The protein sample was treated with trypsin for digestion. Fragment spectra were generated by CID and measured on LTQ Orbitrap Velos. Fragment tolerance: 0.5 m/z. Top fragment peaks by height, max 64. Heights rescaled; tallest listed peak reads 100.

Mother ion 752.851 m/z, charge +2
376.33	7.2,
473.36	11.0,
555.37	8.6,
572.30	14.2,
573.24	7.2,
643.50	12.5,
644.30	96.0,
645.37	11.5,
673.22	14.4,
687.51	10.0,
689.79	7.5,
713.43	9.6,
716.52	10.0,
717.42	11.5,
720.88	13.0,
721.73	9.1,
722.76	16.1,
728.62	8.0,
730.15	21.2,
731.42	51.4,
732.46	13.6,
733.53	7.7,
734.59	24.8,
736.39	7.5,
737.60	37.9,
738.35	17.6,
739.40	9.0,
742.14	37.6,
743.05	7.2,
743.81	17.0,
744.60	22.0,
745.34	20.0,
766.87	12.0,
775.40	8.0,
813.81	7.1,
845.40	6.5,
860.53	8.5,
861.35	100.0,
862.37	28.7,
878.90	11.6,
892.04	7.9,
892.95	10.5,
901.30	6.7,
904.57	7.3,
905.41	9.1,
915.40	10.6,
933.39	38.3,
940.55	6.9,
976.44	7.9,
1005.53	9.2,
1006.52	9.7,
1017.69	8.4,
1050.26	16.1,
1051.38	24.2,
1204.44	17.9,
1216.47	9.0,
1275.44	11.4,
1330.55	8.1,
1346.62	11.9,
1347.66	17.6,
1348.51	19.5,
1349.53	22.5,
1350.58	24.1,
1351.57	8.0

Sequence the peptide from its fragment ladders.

The precursor ion (m/z 752.851, charge 2+) has a neutral mass of 1503.687 Da.

y series read C-terminus first; origin at water plus a proton (19.018):
y? 572.30: +553.28 = a gap, left open
y? 861.35: +289.05 = a gap, left open
y? 976.44: +115.09 = D
y? 1204.44: +228.00 = C(+125.05)
Subtracting the last y ion from MH+: 300.25 = A with the terminal +229.16

b ions, from the N-terminus, starting at a proton (1.007):
b? 644.30: +643.29 = a mass that would fit C(+125.05) + W, or G + K(+229.16), after taking off the terminal +229.16
b? 775.40: +131.10 = M
b? 933.39: +157.99 = a mass that would fit A + S, or G + T
b? 1216.47: +283.08 = a mass that would fit P + W
b? 1330.55: +114.08 = tentatively N, or G + G
(MH+ - H2O) less the final b ion: 156.13 = R

So far the sequence reads [TMT6plex]-AC[Nethylmaleimide]DM(157.99 Da)(283.08 Da)(114.08 Da)R, with masses in place of the unread parts.

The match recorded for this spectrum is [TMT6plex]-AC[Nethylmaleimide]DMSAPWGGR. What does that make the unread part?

SA weighs 158.069, for the gap of 157.99.
PW weighs 283.132, for the gap of 283.08.
GG weighs 114.043, for the gap of 114.08.
Whole peptide: calculated 1503.680 Da, measured 1503.687.

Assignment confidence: 99%
Peaks accounted for: y8 (861.35), b3 (644.30), b6 (933.39), y10 (1204.44), prec-H2O++ (743.81), y5 (572.30), b3 13C (645.37), b6-H2O (915.40), a6 (905.41), b8 (1216.47), b10 (1330.55), b4 (775.40), y9 (976.44), y5 13C (573.24), b5-NH3 (845.40)